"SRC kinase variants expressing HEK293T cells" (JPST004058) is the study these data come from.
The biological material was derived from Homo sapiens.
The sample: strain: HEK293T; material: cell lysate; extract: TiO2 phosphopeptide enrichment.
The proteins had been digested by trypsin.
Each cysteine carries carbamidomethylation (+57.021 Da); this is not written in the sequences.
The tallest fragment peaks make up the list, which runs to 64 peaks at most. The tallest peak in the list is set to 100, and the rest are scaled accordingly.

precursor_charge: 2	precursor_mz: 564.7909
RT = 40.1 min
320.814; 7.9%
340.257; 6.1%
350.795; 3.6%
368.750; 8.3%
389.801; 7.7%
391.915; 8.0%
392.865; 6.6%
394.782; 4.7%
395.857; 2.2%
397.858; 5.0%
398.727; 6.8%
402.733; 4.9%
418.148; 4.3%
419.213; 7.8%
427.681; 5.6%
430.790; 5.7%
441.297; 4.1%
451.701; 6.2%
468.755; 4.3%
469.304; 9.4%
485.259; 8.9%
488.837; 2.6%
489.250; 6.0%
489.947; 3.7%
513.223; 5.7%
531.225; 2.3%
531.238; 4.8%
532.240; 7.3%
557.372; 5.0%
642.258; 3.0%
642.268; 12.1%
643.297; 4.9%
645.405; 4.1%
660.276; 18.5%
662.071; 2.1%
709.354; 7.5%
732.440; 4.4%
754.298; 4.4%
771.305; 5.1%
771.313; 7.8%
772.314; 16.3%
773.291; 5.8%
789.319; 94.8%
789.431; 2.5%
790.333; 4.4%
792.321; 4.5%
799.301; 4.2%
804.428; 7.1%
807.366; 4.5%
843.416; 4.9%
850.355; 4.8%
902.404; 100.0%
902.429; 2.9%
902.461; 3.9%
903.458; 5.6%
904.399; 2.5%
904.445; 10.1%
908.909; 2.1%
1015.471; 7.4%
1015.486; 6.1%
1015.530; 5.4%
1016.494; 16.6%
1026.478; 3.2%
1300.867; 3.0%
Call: LLLEEIY[Phospho]R
How sure: confident, 99%
Other candidates: -
Elemental formula: C49H82N11O17P
Intensity explained: 50%
Bond coverage: 6 of 7
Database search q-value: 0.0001
Protein match: RNA 3'-terminal phosphate cyclase-like protein (RCL1, Q9Y2P8)
Location: 282-289
Organism: Homo sapiens
Precursor neutral mass: 1127.567 Da
Order not shown by the fragments: Y7-R8
Assigned peaks:
320.814; 7.9% ?
340.257; 6.1% b3
350.795; 3.6% ?
368.750; 8.3% ?
389.801; 7.7% ?
391.915; 8.0% ?
392.865; 6.6% ?
394.782; 4.7% ?
395.857; 2.2% ?
397.858; 5.0% ?
398.727; 6.8% ?
402.733; 4.9% ?
418.148; 4.3% y2
419.213; 7.8% ?
427.681; 5.6% ?
430.790; 5.7% ?
441.297; 4.1% ?
451.701; 6.2% y6 2+
468.755; 4.3% ?
469.304; 9.4% b4
485.259; 8.9% int LLEE
488.837; 2.6% ?
489.250; 6.0% ?
489.947; 3.7% ?
513.223; 5.7% y3-H2O
531.225; 2.3% ?
531.238; 4.8% y3
532.240; 7.3% ?
557.372; 5.0% ?
642.258; 3.0% ?
642.268; 12.1% y4-H2O
643.297; 4.9% ?
645.405; 4.1% ?
660.276; 18.5% y4
662.071; 2.1% ?
709.354; 7.5% ?
732.440; 4.4% ?
754.298; 4.4% ?
771.305; 5.1% y5-H2O
771.313; 7.8% ?
772.314; 16.3% ?
773.291; 5.8% ?
789.319; 94.8% y5
789.431; 2.5% ?
790.333; 4.4% ?
792.321; 4.5% ?
799.301; 4.2% ?
804.428; 7.1% ?
807.366; 4.5% ?
843.416; 4.9% ?
850.355; 4.8% ?
902.404; 100.0% y6
902.429; 2.9% ?
902.461; 3.9% ?
903.458; 5.6% ?
904.399; 2.5% ?
904.445; 10.1% ?
908.909; 2.1% ?
1015.471; 7.4% ?
1015.486; 6.1% y7
1015.530; 5.4% ?
1016.494; 16.6% ?
1026.478; 3.2% ?
1300.867; 3.0% ?